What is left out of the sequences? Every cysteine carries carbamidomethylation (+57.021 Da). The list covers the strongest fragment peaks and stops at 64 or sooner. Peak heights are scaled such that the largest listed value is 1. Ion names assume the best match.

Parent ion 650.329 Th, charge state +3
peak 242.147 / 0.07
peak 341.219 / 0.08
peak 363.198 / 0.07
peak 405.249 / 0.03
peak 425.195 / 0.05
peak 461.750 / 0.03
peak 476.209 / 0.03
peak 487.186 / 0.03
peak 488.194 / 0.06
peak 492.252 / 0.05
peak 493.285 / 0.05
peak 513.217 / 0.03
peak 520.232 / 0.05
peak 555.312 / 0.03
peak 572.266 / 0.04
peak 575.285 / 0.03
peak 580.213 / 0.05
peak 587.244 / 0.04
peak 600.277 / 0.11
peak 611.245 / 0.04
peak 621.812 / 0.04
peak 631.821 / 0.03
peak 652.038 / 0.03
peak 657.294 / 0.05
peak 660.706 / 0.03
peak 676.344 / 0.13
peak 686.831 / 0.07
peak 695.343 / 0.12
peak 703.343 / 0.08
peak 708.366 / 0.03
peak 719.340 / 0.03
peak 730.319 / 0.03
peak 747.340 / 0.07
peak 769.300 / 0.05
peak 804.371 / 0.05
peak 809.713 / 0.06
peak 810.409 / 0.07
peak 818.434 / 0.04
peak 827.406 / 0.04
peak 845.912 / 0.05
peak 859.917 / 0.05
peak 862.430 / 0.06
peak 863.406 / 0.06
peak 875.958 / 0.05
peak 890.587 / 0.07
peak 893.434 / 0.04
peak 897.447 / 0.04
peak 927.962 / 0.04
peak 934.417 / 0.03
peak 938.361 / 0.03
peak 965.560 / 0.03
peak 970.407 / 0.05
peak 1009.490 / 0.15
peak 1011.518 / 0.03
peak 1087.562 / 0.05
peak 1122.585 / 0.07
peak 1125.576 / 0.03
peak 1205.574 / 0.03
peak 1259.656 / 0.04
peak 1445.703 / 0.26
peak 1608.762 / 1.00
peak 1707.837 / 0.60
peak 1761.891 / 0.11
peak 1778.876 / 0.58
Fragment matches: 575.285 -> y4; 676.344 -> y5; 862.430 -> y6; 1009.490 -> y7; 1122.585 -> y8; 1259.656 -> y9; 1445.703 -> y11; 1608.762 -> y12; 1707.837 -> y13; 1778.876 -> y14; 242.147 -> b3; 341.219 -> b4; 827.406 -> b8; 1087.562 -> b10; 621.812 -> y9-NH3^2; 845.912 -> y13-NH3^2; 461.750 -> b9-H2O^2
Rank 1: GLAVYGEHIFWTDWVR (prob. 99%)
Calculated mass: 1947.9632 Da | Matched intensity: 59% | Source protein: Prolow-density lipoprotein receptor-related protein 1 (LRP1, Q07954) | Residues: 2424-2439 | Order taken from the database: G1-L2, G6-E7, D13-R16

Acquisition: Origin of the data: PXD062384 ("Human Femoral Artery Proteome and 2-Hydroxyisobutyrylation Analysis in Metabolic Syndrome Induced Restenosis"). The sample was prepared from Homo sapiens. Proteolysis: trypsin. The spectra were recorded on timsTOF Pro. Charge deconvolution was applied to those fragments whose charge was readable.